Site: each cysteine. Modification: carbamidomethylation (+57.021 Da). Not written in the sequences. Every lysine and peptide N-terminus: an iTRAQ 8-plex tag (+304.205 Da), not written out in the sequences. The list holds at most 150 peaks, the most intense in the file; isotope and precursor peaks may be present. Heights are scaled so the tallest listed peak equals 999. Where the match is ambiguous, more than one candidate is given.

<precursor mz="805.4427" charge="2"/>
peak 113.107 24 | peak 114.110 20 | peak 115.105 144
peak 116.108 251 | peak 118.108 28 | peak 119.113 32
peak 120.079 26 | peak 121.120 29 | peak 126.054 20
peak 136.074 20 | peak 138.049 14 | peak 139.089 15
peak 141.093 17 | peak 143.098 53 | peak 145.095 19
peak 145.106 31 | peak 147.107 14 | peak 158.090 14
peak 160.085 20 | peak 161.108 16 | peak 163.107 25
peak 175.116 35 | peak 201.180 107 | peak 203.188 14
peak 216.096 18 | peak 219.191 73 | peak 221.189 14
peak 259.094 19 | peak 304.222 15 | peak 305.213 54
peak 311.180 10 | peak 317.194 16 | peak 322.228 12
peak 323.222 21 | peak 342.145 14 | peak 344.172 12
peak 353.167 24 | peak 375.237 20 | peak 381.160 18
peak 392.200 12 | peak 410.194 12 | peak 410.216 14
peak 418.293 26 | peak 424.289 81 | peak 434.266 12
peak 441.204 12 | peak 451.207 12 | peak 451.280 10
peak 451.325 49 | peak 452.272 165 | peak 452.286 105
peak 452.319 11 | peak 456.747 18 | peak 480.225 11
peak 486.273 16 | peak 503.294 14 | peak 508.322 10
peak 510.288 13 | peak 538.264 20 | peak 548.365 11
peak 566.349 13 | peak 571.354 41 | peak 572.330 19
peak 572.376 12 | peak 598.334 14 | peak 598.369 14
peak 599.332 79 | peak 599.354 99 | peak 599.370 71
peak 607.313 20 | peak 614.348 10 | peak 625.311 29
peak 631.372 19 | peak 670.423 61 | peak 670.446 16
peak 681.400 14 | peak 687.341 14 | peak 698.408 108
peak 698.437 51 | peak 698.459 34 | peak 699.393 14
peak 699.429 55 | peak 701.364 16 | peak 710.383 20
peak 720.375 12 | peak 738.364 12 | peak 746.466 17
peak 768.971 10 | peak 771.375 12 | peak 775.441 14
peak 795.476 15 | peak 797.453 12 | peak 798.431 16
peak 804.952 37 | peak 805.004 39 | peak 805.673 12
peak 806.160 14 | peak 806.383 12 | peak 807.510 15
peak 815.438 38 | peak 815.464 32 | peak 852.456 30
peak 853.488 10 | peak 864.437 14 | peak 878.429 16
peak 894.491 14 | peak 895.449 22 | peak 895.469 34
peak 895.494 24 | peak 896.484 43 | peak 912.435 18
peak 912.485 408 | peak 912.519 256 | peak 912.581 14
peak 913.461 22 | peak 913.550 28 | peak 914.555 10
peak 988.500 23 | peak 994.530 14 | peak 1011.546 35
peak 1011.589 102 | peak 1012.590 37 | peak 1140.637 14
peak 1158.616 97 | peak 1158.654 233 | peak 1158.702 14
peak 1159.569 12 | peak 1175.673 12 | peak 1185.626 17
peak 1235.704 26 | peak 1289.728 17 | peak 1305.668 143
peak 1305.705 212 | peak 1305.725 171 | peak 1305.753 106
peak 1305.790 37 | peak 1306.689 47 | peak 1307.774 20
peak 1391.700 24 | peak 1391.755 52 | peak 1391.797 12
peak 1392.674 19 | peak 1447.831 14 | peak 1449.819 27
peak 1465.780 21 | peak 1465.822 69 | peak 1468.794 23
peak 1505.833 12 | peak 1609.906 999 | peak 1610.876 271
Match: FFVPPSQQSLR - high, 99%
Molecular formula: C68[13C]7H116N19[15N]O19 | Monoisotopic mass: 1608.8931 Da | Intensity explained: 43% | Bonds covered: 7 of 10 | Order not shown by the fragments: P5-Q7, S9-L10
Peak labels: {"1609.906": "prec", "912.485": "y8", "116.108": "reporter ion", "115.105": "reporter ion", "1305.668": "b9-NH3", "698.408": "b3", "452.286": "b1", "599.354": "b2", "1158.616": "y10", "424.289": "a1", "670.423": "a3", "305.213": "tag ion", "571.354": "a2", "815.438": "y7", "1011.546": "y9", "175.116": "y1", "895.469": "y8-NH3", "119.113": "reporter ion", "121.120": "reporter ion", "118.108": "reporter ion", "113.107": "reporter ion", "375.237": "y3", "114.110": "reporter ion", "538.264": "int(PPSQQ)", "456.747": "y8 2+", "486.273": "y4-NH3", "701.364": "y6-NH3", "795.476": "b4", "503.294": "y4", "994.530": "y9-NH3", "158.090": "y1-NH3", "894.491": "y8-H2O", "1140.637": "y10-H2O"}

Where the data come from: Sample from Arachis hypogaea. Enzymatic digestion was performed using trypsin. The data come from TripleTOF 5600.